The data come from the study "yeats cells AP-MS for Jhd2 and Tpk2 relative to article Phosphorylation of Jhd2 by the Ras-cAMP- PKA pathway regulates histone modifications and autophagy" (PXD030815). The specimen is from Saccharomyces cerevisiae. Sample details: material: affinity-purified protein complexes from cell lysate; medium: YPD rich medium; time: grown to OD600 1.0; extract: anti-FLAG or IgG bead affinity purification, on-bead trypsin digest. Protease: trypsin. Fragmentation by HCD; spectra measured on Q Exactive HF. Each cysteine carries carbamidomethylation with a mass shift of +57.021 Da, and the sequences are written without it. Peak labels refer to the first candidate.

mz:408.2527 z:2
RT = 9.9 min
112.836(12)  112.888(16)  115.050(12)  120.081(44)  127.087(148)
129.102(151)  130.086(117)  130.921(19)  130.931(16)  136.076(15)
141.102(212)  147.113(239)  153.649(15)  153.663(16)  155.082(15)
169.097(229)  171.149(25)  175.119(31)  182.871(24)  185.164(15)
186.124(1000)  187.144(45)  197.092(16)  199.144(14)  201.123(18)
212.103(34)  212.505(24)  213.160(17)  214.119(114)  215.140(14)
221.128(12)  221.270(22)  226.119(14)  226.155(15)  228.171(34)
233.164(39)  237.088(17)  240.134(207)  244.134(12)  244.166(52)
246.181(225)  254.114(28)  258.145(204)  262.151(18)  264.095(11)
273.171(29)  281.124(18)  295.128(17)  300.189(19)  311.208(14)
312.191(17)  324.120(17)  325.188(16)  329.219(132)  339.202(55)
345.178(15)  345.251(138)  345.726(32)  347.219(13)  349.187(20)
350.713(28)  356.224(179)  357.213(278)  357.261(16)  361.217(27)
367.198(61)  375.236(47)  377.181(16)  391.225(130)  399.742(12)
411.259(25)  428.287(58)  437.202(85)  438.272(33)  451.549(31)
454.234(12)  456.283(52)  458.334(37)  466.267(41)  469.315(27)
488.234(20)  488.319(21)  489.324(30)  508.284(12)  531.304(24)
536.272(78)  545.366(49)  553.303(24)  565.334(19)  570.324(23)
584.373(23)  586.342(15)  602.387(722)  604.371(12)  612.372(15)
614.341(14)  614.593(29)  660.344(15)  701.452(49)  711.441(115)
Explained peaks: 147.113: y1, 246.181: y2, 345.251: y3, 458.334: y4, 545.366: y5, 602.387: y6, 701.452: y7, 214.119: b2, 570.324: b6, 129.102: y1-H2O, 130.086: y1-NH3, 228.171: y2-H2O, 584.373: y6-H2O, 197.092: b2-NH3, 254.114: b3-NH3, 454.234: b5-NH3, 553.303: b6-NH3, 186.124: a2, 399.742: precursor-NH3(2+), 171.149: internal-VV-CO, 185.164: internal-LV-CO, 199.144: internal-VV, 201.123: internal-SL, 213.160: internal-LV, 240.134: internal-GSL-H2O, 258.145: internal-GSL, 300.189: internal-SLV, 357.213: internal-VGSL
First choice: NVGSLVVK, probability 0.99
Mods: none
Formula: C36H66N10O11
Bonds covered: 7 of 7
Species: Saccharomyces cerevisiae
Neutral mass: 814.491 Da
Cleavage: one end was not made by the enzyme